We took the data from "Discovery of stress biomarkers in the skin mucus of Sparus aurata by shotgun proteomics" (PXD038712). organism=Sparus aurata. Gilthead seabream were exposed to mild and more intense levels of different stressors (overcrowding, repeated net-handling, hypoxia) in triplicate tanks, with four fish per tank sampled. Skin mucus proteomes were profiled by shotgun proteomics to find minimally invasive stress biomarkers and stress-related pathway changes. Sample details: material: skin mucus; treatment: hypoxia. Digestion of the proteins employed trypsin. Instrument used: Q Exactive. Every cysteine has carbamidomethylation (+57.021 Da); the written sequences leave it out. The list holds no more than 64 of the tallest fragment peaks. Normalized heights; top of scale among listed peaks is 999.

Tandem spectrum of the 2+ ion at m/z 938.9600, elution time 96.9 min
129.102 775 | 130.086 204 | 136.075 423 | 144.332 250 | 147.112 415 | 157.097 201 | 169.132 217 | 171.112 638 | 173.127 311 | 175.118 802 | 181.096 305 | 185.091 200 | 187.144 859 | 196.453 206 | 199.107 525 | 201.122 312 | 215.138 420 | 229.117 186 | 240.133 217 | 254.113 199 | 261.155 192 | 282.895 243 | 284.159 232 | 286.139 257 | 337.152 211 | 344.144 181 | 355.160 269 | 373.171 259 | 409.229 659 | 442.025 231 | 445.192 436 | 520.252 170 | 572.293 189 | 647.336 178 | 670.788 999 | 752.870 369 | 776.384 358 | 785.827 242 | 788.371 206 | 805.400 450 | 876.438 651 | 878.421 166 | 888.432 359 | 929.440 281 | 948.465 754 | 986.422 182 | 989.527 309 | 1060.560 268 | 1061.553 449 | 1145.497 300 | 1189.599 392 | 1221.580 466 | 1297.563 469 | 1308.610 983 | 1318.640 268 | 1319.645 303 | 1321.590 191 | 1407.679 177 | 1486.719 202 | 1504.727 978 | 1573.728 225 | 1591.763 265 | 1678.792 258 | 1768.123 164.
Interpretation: TPSSPVSCLATGFYPHR
Reliability: 90%
PTMs: only the fixed ones | Elemental formula: C83H125N23O25S | Precursor mass error: +6.2 ppm | Share of listed intensity explained: 47% | Bonds covered: 13 of 16 | Precursor neutral mass: 1875.905 Da | Residues whose order the peaks leave open: A10-T11, G12-F13, P15-H16
Assignments: imm. Y at 136.075; int PS-CO at 157.097; a2 at 171.112; y1 at 175.118; b2-H2O at 181.096; int PS at 185.091; b2 at 199.107; int SPV at 284.159; b3 at 286.139; b4-H2O at 355.160; b4 at 373.171; y3 at 409.229; y4 at 572.293; y13^2 at 752.870; y6 at 776.384; y16^2 at 888.432; b9 at 929.440; y8 at 948.465; y9 at 1061.553; y10 at 1221.580; y11 at 1308.610; y12 at 1407.679; y13-H2O at 1486.719; y13 at 1504.727; y14 at 1591.763; y15 at 1678.792